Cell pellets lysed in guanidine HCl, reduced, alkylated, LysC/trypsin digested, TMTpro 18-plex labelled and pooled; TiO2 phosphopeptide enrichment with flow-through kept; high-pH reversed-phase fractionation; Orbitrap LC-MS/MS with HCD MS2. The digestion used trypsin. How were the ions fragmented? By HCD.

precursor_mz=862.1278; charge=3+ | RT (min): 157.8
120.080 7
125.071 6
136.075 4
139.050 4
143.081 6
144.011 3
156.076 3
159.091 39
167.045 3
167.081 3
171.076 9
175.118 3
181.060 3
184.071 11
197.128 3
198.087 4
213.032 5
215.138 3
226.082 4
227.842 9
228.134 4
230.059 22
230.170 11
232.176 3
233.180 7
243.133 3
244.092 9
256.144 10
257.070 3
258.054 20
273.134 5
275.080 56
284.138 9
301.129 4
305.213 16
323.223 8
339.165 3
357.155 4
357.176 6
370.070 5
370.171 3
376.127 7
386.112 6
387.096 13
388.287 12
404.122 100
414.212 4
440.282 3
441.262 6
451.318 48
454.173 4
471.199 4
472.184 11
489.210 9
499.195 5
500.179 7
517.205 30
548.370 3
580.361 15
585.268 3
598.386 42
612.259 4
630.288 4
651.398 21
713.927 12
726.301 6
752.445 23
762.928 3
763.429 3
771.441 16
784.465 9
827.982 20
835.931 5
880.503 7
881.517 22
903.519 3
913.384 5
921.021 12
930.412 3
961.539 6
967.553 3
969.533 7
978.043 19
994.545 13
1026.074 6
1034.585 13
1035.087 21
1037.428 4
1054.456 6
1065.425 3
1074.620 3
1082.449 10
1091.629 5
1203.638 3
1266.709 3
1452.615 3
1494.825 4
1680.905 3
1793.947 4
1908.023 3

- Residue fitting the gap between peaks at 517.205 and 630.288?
  gap=113.083; residue=leucine or isoleucine (L/I); residue mass=113.084

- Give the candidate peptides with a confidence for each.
  C(+57.02)NEIINWLDK(+304.21)NQTAEK(+304.21) 99%

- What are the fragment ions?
  159.091 immonium W, 215.138 internal-EI-CO, 226.082 internal-NE-H2O, 228.134 internal-IN, 243.133 internal-EI, 244.092 internal-NE, 257.070 b2-H2O, 258.054 b2-NH3, 273.134 internal-NW-CO, 275.080 b2, 301.129 internal-NW, 305.213 whole tag, 339.165 internal-NEI-H2O, 357.176 internal-NEI, 376.127 a3, 386.112 b3-H2O, 387.096 b3-NH3, 404.122 b3, 414.212 internal-INW, 451.318 y1, 489.210 a4, 499.195 b4-H2O, 500.179 b4-NH3, 517.205 b4, 580.361 y2, 630.288 b5, 651.398 y3, 713.927 y7²⁺, 752.445 y4, 762.928 y8-NH3²⁺, 763.429 y8-NH3²⁺ isotope, 771.441 y8²⁺, 827.982 y9²⁺, 880.503 y5, 913.384 b7-NH3, 921.021 y10²⁺, 930.412 b7, 969.533 y11-NH3²⁺, 978.043 y11²⁺, 994.545 y6, 1026.074 y12-NH3²⁺, 1034.585 y12²⁺, 1035.087 y12²⁺ isotope

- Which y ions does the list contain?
  y1, y2, y3, y4, y5, y6, y7, y8, y9, y10, y11 and y12.